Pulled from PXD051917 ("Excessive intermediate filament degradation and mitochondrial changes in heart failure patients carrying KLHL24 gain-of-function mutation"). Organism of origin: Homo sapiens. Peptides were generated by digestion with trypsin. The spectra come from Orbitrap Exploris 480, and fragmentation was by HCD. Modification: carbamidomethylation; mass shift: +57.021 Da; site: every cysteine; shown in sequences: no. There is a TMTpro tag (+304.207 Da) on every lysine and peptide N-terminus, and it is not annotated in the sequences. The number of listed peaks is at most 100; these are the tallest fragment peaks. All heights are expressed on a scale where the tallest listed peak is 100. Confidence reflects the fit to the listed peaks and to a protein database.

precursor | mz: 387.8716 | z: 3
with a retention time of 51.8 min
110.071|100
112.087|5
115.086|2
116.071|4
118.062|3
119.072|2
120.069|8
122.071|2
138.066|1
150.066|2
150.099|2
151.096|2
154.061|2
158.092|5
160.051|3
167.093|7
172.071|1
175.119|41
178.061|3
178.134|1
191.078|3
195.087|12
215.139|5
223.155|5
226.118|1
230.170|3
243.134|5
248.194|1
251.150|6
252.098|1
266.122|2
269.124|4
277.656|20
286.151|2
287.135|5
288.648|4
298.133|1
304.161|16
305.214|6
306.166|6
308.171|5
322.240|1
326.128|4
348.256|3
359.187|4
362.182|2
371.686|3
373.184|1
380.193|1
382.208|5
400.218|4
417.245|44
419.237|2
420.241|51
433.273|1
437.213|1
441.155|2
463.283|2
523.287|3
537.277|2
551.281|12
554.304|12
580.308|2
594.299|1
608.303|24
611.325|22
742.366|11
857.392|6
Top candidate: DMGHLER (0.99)
Modified residues: only the fixed ones; Elemental formula: C42[13C]7H81N13[15N]2O15S; Calculated monoisotopic mass: 1160.5933 Da; Error: -0.3 ppm; Bond coverage: 6 of 6; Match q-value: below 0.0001; Source protein: Myosin light chain kinase 3 (MYLK3, Q32MK0); Taxon: Homo sapiens
Fragment annotation: 110.071 (Imm-H) | 112.087 (Imm-R-NH3) | 158.092 (y1-NH3+) | 167.093 (int(GH-CO)) | 175.119 (y1+) | 195.087 (int(GH)) | 215.139 (int(LE-CO)) | 223.155 (int(HL-CO)) | 243.134 (int(LE)) | 251.150 (int(HL)) | 277.656 (y4++) | 286.151 (y2-H2O+) | 287.135 (y2-NH3+) | 304.161 (y2+) | 305.214 (cleaved tag) | 306.166 (y5++) | 308.171 (int(GHL)) | 326.128 (int(MGH)) | 362.182 (int(HLE-H2O)) | 371.686 (y6++) | 373.184 (b4++) | 380.193 (int(HLE)) | 400.218 (y3-NH3+) | 417.245 (y3+) | 420.241 (b1+) | 437.213 (int(GHLE)) | 523.287 (a2+) | 537.277 (y4-NH3+) | 551.281 (b2+) | 554.304 (y4+) | 580.308 (a3+) | 594.299 (y5-NH3+) | 608.303 (b3+) | 611.325 (y5+) | 742.366 (y6+)